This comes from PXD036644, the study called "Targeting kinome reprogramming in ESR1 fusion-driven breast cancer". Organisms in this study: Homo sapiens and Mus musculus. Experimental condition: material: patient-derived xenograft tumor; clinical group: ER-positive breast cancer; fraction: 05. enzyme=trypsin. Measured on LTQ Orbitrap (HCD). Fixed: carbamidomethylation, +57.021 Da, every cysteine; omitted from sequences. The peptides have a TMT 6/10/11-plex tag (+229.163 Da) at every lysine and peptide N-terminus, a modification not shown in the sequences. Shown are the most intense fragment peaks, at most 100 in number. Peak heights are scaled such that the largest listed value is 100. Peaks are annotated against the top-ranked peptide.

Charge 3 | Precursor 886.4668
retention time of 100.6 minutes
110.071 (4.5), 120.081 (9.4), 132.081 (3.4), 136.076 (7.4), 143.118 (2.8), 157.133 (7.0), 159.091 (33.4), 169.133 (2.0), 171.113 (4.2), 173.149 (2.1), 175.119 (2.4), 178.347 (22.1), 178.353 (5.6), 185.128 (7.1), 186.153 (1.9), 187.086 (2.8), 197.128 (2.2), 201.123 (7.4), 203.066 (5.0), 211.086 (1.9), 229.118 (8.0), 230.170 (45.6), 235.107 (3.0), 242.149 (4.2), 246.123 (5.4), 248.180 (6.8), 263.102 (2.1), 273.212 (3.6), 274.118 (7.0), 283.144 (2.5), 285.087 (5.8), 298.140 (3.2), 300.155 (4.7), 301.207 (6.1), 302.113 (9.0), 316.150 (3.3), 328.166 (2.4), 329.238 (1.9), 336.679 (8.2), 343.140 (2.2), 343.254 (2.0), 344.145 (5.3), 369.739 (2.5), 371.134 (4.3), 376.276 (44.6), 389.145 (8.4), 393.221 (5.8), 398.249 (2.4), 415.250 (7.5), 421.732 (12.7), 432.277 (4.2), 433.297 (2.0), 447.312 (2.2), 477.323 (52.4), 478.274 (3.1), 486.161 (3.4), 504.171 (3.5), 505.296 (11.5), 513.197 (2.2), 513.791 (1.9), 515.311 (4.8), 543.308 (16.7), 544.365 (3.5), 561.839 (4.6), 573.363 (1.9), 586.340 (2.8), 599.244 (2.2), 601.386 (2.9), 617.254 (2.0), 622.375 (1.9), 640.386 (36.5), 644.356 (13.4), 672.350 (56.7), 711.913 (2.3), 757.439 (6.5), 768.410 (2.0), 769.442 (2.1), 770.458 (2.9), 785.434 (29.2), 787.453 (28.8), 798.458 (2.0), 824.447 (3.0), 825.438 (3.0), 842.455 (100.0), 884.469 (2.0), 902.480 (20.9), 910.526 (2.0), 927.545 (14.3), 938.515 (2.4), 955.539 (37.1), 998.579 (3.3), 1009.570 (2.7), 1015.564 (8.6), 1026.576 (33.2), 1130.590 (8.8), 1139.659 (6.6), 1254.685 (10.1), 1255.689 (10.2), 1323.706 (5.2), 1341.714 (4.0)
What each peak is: 842.455: b6 | 672.350: b4 | 477.323: y2 | 230.170: whole tag | 376.276: y1 | 955.539: b7 | 640.386: y3 | 159.091: immonium W | 1026.576: b8 | 785.434: b5 | 787.453: y4 | 902.480: y5 | 543.308: b3 | 927.545: a7 | 644.356: a4 | 1255.689: b10 iso1 | 1254.685: b10 | 120.081: immonium F | 302.113: WD internal | 1130.590: y7 | 1015.564: y6 | 389.145: DSW internal | 229.118: LD internal | 415.250: b2 | 136.076: immonium Y | 201.123: LD-CO internal | 185.128: LA internal | 157.133: LA-CO internal | 274.118: SW internal | 1139.659: b9 | 757.439: a5 | 301.207: b1 | 246.123: SW-CO internal | 344.145: DLD internal | 1323.706: b11-H2O | 203.066: DS internal | 515.311: a3 | 300.155: ELG internal | 371.134: DSW-H2O internal | 242.149: GLA internal | 171.113: LG internal | 1341.714: b11 | 273.212: a1 | 504.171: DSWD internal | 316.150: LDS internal | 998.579: a8 | 298.140: LDS-H2O internal | 235.107: DF-CO internal | 824.447: b6-H2O | 143.118: LG-CO internal | 938.515: b7-NH3 | 263.102: DF internal | 769.442: y4-H2O | 768.410: b5-NH3 | 884.469: y5-H2O | 622.375: y3-H2O
Candidate: ANQELGLALDSWDLDFYTK 99%
Modifications: only the fixed ones
Formula: C116[13C]8H187N25[15N]2O37
Theoretical neutral mass: 2656.3790 Da
Share of listed intensity explained: 82%
Bonds covered: 18 of 18
Neutral mass: 2656.379 Da